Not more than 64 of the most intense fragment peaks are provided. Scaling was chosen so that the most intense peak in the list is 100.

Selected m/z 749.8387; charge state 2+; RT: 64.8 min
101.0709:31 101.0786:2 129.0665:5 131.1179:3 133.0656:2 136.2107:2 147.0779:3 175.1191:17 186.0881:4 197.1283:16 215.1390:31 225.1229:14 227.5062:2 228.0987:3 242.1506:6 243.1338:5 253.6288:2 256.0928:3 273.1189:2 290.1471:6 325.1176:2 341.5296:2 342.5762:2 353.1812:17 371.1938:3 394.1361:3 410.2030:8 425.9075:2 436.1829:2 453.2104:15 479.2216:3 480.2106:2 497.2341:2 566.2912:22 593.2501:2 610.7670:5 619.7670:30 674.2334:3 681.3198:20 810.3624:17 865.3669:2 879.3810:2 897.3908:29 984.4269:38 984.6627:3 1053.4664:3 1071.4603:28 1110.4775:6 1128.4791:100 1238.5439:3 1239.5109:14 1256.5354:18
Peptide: ELQGSSSEDLYDR (prob. 99%)
Modifications: none; Formula: C61H95N17O27; Share of listed intensity explained: 86%; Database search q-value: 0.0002; Protein: MIOREX complex component 5 (MRX5, P47007); Measured neutral mass: 1497.663 Da; Residues whose order the peaks leave open: E1-L2
Matched peaks: 175.12 is y1, 290.15 is y2, 453.21 is y3, 566.29 is y4, 681.32 is y5, 810.36 is y6, 897.39 is y7, 984.43 is y8, 1071.46 is y9, 1128.48 is y10, 1256.54 is y11, 243.13 is b2, 371.19 is b3, 273.12 is y2-NH3, 436.18 is y3-NH3, 879.38 is y7-H2O, 1110.48 is y10-H2O, 1239.51 is y11-NH3, 619.77 is y11-H2O(2+), 225.12 is b2-H2O, 353.18 is b3-H2O, 410.20 is b4-H2O, 497.23 is b5-H2O, 215.14 is a2, 186.09 is int QG, 242.15 is int LQ, 101.07 is immonium Q

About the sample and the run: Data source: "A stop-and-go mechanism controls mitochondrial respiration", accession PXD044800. In terms of species, the sample is from Saccharomyces cerevisiae. Conditions of this sample: material: mitochondria. Protease used: trypsin. Instrument used: Orbitrap Exploris 480.